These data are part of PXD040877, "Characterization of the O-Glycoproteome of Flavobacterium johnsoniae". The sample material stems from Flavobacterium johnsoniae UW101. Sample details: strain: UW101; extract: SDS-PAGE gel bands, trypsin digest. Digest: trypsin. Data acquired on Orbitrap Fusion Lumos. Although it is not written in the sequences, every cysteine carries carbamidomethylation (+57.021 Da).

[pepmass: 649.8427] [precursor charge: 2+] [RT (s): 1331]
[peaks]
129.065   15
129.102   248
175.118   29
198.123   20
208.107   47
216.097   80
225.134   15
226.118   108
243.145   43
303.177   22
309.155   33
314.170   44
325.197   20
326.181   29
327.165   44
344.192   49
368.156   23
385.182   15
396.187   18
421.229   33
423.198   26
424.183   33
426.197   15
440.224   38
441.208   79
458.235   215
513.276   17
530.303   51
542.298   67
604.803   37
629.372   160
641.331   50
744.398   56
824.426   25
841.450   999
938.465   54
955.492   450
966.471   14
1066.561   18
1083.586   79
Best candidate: TNKNPDVNLGAR 99%
Monoisotopic mass: 1297.6739 Da
Explained intensity: 79%
Cleavages seen: 8 of 11
Protein match: RagB/SusD domain protein (Fjoh_4815, A5FAF6)
Species: Flavobacterium johnsoniae
Stretches of unproven order: T1-N2, N8-L9, G10-A11
Annotation: {"internal GA": 129.065, "y1": 175.118, "b2": 216.097, "internal NK": 243.145, "y3": 303.177, "b3-H2O": 326.181, "b3-NH3": 327.165, "b3": 344.192, "y8^2": 421.229, "internal NPDV": 426.197, "b4-H2O": 440.224, "b4-NH3": 441.208, "b4": 458.235, "y5-NH3": 513.276, "y5": 530.303, "y10^2": 542.298, "y6": 629.372, "p-NH3^2": 641.331, "y7": 744.398, "y8-NH3": 824.426, "y8": 841.450, "y9-NH3": 938.465, "y9": 955.492, "y10-NH3": 1066.561, "y10": 1083.586}